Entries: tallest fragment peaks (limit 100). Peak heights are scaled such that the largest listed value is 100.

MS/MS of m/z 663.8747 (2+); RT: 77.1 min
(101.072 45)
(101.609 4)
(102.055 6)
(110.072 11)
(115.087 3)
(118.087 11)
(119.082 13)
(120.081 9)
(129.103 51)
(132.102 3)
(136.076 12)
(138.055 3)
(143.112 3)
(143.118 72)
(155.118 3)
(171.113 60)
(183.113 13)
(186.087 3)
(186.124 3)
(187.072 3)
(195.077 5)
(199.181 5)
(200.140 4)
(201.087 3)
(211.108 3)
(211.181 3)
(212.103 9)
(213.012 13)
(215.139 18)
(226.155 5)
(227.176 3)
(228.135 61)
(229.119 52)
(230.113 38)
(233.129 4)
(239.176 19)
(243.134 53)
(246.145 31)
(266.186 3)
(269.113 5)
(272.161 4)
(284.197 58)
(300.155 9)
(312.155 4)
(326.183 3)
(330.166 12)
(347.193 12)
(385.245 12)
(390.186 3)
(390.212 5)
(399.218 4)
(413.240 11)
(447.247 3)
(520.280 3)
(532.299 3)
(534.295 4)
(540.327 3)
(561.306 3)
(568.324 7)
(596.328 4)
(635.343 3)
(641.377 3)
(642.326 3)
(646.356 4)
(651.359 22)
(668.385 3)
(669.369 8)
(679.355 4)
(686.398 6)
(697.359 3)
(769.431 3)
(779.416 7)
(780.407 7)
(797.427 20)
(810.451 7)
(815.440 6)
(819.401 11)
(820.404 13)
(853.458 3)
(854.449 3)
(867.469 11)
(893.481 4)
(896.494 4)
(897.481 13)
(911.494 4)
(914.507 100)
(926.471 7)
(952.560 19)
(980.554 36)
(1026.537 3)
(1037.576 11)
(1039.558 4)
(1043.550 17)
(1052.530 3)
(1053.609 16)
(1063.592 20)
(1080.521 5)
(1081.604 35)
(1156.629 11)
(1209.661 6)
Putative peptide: GLLEPRSGGLTQV [99%]
Calculated mass: 1325.7303 Da
Mass error: +3.4 ppm
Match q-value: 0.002
Protein: Chordin (CHRD, Q9H2X0)
Neutral mass: 1325.735 Da
Order not fixed by the main ion series: G1-L2, P5-G8
Fragment assignments: y1 +V = 118.087 | y2 +Q = 246.145 | y3 +T = 347.193 | y9 = 914.507 | y10 +E = 1043.550 | y11 +L = 1156.629 | b2 +GL = 171.113 | b3 +L = 284.197 | b4 +E = 413.240 | b8 = 810.451 | b9 +G = 867.469 | b10 +L = 980.554 | b11 +T = 1081.604 | b12 +Q = 1209.661 | y2-18 = 228.135 | y2-17 = 229.119 | y3-17 = 330.166 | y9-18 = 896.494 | y9-17 = 897.481 | b3-18 = 266.186 | b11-18 = 1063.592 | b11-18^2+ = 532.299 | b12-18^2+ = 596.328 | a2 = 143.118 | a4 = 385.245 | a10 = 952.560 | a11 = 1053.609 | internal LL-28 = 199.181 | internal TQ-18 = 212.103 | internal LT = 215.139 | internal LL = 227.176 | internal TQ = 230.113 | internal LE = 243.134 | internal GLT = 272.161 | internal PRSGGL = 568.324 | Q immonium = 101.072 | E immonium = 102.055

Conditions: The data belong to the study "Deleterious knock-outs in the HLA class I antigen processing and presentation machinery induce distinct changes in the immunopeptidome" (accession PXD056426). Organism of origin: Homo sapiens. The sample: strain: HAP1; material: cultured cells; extract: HLA class I immunopeptides (W6/32 immunoprecipitation). Keep in mind that nobody digested this sample with a protease before measuring it. Instrument and fragmentation method: Q Exactive HF, HCD.